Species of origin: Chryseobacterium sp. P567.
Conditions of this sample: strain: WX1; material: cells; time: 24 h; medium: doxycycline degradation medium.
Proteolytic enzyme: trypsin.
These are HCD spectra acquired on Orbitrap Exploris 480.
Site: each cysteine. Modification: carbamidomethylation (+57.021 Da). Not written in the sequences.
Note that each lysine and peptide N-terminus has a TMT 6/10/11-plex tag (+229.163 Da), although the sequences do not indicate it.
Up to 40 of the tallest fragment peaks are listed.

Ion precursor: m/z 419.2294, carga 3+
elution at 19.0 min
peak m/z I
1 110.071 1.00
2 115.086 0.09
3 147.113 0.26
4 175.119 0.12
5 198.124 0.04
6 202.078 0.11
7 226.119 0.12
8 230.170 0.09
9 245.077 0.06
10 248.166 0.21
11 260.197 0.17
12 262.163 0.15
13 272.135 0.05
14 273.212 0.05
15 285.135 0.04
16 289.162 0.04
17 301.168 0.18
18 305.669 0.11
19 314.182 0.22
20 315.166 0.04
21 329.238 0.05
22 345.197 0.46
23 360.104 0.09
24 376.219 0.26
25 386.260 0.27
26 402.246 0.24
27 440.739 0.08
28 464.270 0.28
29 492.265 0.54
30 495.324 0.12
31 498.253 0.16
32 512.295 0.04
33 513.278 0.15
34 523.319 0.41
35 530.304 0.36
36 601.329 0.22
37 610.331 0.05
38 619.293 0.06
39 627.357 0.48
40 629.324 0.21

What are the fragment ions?
y1 at 175.119 | y2 at 289.162 | y3 at 402.246 | y4 at 530.304 | y5 at 627.357 | y5^2+ at 314.182 | b1 at 345.197 | b2 at 492.265 | b3 at 629.324 | b3^2+ at 315.166 | y2-NH3 at 272.135 | y4-H2O at 512.295 | y4-NH3 at 513.278 | y5-NH3 at 610.331 | y5-NH3^2+ at 305.669 | a2 at 464.270 | a3 at 601.329 | int PQ-CO at 198.124 | int PQ at 226.119 | int FH at 285.135 | imm(H) at 110.071 | tag ion at 230.170

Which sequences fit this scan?
  DFHPQLNR (confidence 99%)

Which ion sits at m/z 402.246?
Assignment for m/z 402.246: y3, i.e. the last 3 residues (LNR), charge 1+.